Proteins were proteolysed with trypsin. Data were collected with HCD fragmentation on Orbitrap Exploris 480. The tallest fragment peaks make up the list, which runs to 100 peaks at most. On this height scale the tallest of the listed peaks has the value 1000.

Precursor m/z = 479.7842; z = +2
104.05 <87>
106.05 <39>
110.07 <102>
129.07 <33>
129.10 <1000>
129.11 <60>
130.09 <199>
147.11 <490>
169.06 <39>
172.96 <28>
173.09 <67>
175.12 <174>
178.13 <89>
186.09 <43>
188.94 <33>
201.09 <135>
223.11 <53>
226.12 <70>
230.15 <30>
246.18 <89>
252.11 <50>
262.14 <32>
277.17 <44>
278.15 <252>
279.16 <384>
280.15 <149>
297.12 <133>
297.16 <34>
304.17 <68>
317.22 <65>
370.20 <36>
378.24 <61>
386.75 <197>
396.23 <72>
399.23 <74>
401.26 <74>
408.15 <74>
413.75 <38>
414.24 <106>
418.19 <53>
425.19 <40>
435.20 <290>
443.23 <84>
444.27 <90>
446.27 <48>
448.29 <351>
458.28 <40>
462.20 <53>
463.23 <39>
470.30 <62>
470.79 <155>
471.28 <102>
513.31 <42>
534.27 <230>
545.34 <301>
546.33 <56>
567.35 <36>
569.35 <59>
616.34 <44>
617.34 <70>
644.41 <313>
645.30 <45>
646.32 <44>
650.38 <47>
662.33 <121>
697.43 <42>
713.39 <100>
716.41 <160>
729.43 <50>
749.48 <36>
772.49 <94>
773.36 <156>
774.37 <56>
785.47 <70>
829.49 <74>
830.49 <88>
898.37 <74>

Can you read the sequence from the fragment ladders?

The precursor at m/z 479.7842 with charge 2+ has a neutral mass of 957.554 Da.

y series | from C-terminus | start H2O + H+ (19.018):
y1 147.11: +128.09 = K
y2 246.18: +99.07 = V
y3 317.22: +71.04 = A
y4 446.27: +129.05 = E
y5 545.34: +99.07 = V
y6 644.41: +99.07 = V
y7 772.49: +128.08 = K
The gap from the last y ion to the whole peptide (MH+) is 186.07, which corresponds to a gap, perhaps W, or A + D, or E + G

Series: b; read from: N-terminus; start: a proton (1.007):
b 414.24: +413.23 = a stretch that the mass alone does not identify
b 513.31: +99.07 = V
b 713.39: +200.08 = a gap, perhaps A + E, or C + P
Step from the final b ion to the whole peptide (MH+ - H2O): 227.16 = a gap, perhaps K + V

Result: [186.07]KVVEAVK, incomplete where a mass is shown.

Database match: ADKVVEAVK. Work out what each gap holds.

186.07 = AD (calculated 186.064)
Calculated mass 957.549 Da; observed 957.554 Da.

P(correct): 99%
Matched peaks: y1-H2O+ 129.10, y1+ 147.11, y6+ 644.41, y5+ 545.34, y1-NH3+ 130.09, y7++ 386.75, b4+ 414.24, b7+ 713.39, y7+ 772.49, y8++ 444.27, y2+ 246.18, int. VVEA 399.23, b4-H2O+ 396.23, y3+ 317.22, y7-NH3++ 378.24, y4+ 446.27, b5+ 513.31, b2-H2O+ 169.06, b3-H2O+ 297.16